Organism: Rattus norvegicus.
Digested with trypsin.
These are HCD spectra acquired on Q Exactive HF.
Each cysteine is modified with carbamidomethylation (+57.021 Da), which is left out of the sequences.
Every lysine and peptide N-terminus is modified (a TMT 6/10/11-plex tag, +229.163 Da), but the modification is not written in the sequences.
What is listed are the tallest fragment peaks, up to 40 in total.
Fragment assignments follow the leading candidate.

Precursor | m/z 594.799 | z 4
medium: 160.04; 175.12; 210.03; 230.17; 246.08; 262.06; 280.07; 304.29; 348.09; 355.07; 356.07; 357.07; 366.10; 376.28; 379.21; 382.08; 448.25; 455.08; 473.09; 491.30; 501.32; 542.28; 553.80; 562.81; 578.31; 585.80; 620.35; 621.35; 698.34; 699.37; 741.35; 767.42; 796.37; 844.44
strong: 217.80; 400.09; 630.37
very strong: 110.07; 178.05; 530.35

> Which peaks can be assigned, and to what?
110.07: imm H; 230.17: intact tag; 376.28: y(1); 379.21: y(4)^2; 448.25: b(6)^2; 491.30: y(2); 501.32: b(3); 620.35: y(3); 630.37: b(4); 698.34: b(10)^2; 741.35: y(10)^2; 767.42: b(5); 796.37: y(11)-H2O^2; 844.44: y(5)

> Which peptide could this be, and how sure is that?
ASLEHQSHEFHSHEDK 0.99

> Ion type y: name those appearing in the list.
y1, y2, y3, y4, y5 and y10.

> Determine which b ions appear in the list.
b3, b4, b5, b6 and b10.

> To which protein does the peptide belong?
Osteopontin (Spp1, P08721), residues 272 to 287.